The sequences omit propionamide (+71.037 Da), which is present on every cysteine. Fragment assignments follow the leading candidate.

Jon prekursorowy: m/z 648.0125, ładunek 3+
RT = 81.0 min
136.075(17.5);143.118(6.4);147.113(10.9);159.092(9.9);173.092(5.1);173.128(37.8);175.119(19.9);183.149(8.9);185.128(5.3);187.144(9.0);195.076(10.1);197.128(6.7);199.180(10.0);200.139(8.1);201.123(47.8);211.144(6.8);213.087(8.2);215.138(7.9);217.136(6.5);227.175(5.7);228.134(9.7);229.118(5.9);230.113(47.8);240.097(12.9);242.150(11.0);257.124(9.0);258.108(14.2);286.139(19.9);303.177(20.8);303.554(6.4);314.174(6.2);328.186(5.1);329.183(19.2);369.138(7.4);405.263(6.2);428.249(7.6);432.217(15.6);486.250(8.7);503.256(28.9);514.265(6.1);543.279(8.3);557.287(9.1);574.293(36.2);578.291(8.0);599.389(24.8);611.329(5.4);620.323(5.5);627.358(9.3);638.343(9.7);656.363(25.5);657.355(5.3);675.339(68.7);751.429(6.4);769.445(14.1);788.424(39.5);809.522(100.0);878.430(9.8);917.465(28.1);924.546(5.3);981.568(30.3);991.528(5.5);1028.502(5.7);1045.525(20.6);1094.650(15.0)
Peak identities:
  675.339 y6
  230.113 b2
  788.424 y7
  574.293 y5
  503.256 y4
  917.465 y8
  656.363 b6
  303.177 y2
  1045.525 y9
  175.119 y1
  329.183 b3
  432.217 y3
  258.108 internal-QE
  769.445 b7
  240.097 internal-QE-H2O
  242.150 internal-LQ
  199.180 internal-LL-CO
  638.343 b6-H2O
  228.134 internal-QV
  187.144 internal-LT-CO
  257.124 internal-QQ
  543.279 b5
  213.087 b2-NH3
  200.139 internal-QV-CO
  578.291 y10-H2O++
  215.138 internal-LT
  428.249 b4
  197.128 internal-LT-H2O
  751.429 b7-H2O
  514.265 y9-H2O++
  229.118 internal-DL
  227.175 internal-LL
  1028.502 y9-NH3
  173.092 internal-TA
  328.186 internal-VDL
Candidates, best first:
1. TQVVDLLQQELTAAEQR, confident, 99%
Mods: none; Elemental formula: C82H140N24O30; Theoretical neutral mass: 1941.0167 Da; Error: -0.5 ppm; Matched intensity: 56%; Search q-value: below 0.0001; Protein match: Golgin B1 (GOLGB1, A0AAA9SMB5); Taxon: Bos taurus; Precursor neutral mass: 1941.016 Da
Probable second peptide in the scan: SLLGDPLPLLTR, 2+, precursor 647.89. Ions: b2 201.123, y5 599.389, y7 809.522, y8 924.546, y9 981.568, y10 1094.650

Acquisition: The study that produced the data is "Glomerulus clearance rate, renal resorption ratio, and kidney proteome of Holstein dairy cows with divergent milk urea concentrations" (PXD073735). The sample derives from Bos taurus. Experimental condition: strain: German Holstein; material: kidney cortex and medulla; medium: total mixed ration, 15% crude protein. The proteins underwent trypsin digestion. Instrument | Q Exactive HF.